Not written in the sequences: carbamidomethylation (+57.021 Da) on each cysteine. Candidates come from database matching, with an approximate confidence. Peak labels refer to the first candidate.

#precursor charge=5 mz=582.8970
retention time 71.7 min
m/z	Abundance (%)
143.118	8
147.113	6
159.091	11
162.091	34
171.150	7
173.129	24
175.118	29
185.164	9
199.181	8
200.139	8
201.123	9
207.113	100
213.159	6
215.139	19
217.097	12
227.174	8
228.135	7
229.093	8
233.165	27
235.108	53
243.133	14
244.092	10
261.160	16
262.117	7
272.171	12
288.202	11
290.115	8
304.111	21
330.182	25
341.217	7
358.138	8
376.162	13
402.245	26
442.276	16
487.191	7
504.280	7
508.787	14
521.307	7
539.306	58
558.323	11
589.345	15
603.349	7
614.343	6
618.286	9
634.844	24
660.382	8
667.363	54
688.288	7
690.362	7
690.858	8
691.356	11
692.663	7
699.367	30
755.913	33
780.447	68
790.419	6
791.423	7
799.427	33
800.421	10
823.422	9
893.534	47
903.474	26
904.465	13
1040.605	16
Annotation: y1 = 175.118 | y6++ = 330.182 | y8 = 903.474 | y9++ = 508.787 | y10++ = 558.323 | a2 = 171.150
What it could be: {"VVYHHDDKDGSLSDNLVLLMVDGGRR": "60%", "another sequence or form": "40%"}
Measured neutral mass: 2909.449 Da
Likely also present: FSLENNFLLQHNIR/3 at m/z 582.31, with b2 = 235.108 | y2 = 288.202 | y3 = 402.245 | y4 = 539.306 | y5 = 667.363 | y6 = 780.447 | y7 = 893.534 | y8 = 1040.605

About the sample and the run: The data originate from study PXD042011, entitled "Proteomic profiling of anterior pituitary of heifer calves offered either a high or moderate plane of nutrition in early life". Source species: Bos taurus. Sample conditions: material: anterior pituitary; time: 21 weeks of age. Digestion enzyme: trypsin. The instrument was Q Exactive HF, and the fragmentation method was HCD.